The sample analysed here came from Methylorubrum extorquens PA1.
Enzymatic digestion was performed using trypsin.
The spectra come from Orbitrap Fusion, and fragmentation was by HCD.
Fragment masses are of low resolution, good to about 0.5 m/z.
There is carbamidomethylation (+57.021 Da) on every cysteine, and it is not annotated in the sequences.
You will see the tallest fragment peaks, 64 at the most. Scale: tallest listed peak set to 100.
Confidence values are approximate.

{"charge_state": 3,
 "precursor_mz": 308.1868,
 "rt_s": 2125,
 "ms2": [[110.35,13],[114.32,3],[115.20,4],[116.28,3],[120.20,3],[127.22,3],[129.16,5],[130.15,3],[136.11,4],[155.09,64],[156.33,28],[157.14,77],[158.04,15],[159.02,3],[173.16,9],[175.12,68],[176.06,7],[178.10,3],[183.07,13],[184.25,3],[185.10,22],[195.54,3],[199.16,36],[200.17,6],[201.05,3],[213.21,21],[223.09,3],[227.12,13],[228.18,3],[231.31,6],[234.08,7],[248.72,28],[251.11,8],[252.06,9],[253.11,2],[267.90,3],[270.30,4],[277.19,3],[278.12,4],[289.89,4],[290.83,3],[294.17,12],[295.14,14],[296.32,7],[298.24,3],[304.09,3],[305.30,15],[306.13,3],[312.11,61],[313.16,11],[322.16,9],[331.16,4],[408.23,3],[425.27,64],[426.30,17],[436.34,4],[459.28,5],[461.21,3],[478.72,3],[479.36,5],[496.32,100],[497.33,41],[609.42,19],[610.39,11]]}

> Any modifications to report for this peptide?
No, there is none to report.

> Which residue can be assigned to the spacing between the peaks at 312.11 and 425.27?
The match is leucine or isoleucine (L/I): gap 113.16, residue mass 113.08.

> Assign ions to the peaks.
175.12: y_1 +R
312.11: y_2 +H
425.27: y_3 +L
213.21: y_3^2
496.32: y_4 +A
248.72: y_4^2
609.42: y_5 +L
305.30: y_5^2
157.14: y_1-H2O
294.17: y_2-H2O
295.14: y_2-NH3
408.23: y_3-NH3
183.07: b_2-H2O
173.16: a_2
426.30: y_3 iso1
497.33: y_4 iso1

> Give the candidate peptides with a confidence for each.
* EALLALHR - confident, 99%

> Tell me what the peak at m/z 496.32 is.
The signal at m/z 496.32 is annotated y_4: the last 4 residues (ALHR), charge 1+.

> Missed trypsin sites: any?
No, none.